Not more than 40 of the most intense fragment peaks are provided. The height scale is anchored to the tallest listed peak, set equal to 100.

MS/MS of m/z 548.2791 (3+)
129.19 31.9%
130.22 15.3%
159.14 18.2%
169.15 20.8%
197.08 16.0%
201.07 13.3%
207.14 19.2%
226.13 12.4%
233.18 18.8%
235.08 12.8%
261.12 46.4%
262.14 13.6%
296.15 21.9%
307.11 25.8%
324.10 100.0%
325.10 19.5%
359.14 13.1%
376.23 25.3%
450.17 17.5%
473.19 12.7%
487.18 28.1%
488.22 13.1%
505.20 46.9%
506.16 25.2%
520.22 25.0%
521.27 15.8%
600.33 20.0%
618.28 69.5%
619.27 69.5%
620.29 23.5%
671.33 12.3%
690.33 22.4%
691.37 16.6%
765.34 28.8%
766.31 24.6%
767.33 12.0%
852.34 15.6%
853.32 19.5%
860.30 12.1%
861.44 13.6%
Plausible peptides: {"WHPVVATSFIEDNK": "99%"}
Molecular formula: C76H111N19O22 | Monoisotopic mass: 1641.8151 Da | Error: +0.2 ppm | Matched intensity: 59% | From protein: Polyketide cyclase/dehydrase (Tery_4407, Q10WH9) | Precursor neutral mass: 1641.815 Da | Order taken from the database: W1-H2, P3-V4, N13-K14
Peak annotations: [(129.19, "y1-H2O"), (159.14, "imm(W)"), (261.12, "y2"), (296.15, "a2"), (324.10, "b2"), (359.14, "y3-NH3"), (376.23, "y3"), (487.18, "y4-H2O"), (505.20, "y4"), (520.22, "b4"), (618.28, "y5"), (619.27, "b5"), (620.29, "b5 isotope"), (690.33, "b6"), (765.34, "y6"), (852.34, "y7")]

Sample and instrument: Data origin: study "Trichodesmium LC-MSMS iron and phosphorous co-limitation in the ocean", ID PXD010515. This sample is of Trichodesmium erythraeum IMS101 origin. For digestion, trypsin was used. Tandem mass spectra were obtained on Orbitrap Fusion. Fragment tolerance: 0.5 m/z.